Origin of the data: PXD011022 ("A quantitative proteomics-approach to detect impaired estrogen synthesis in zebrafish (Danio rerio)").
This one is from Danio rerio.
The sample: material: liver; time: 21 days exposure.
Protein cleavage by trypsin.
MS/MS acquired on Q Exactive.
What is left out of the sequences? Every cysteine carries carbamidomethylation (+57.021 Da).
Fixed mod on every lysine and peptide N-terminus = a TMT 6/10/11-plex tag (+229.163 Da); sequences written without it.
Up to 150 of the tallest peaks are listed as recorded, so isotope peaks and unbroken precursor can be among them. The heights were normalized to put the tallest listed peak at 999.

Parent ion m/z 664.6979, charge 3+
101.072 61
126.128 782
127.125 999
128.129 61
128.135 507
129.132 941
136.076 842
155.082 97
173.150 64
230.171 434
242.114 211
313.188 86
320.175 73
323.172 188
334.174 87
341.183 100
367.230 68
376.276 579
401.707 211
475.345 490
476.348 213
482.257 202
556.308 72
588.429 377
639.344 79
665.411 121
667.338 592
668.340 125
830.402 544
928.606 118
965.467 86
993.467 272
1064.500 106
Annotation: 101.072 imm. Q, 126.128 reporter ion, 127.125 reporter ion, 128.129 reporter ion, 128.135 reporter ion, 129.132 reporter ion, 136.076 imm. Y, 155.082 internal PG, 230.171 whole tag, 242.114 internal PGS, 334.174 b4^2+, 341.183 internal PGSV, 367.230 b1, 376.276 y1, 475.345 y2, 476.348 y2 isotope, 482.257 b2, 588.429 y3, 639.344 a4, 667.338 b4, 668.340 b4 isotope, 830.402 b5, 928.606 y7, 965.467 a6, 993.467 b6, 1064.500 b7
Proposed peptides:
* HDGQYYAPGSVIVK (0.99)
Backbone bonds with an ion: 9 of 13
Protein match: Mucin-5B (muc2.1, A0AC58IXE6)
Residues: 826-839
Precursor neutral mass: 1991.072 Da
Order taken from the database: G3-Q4, P8-V11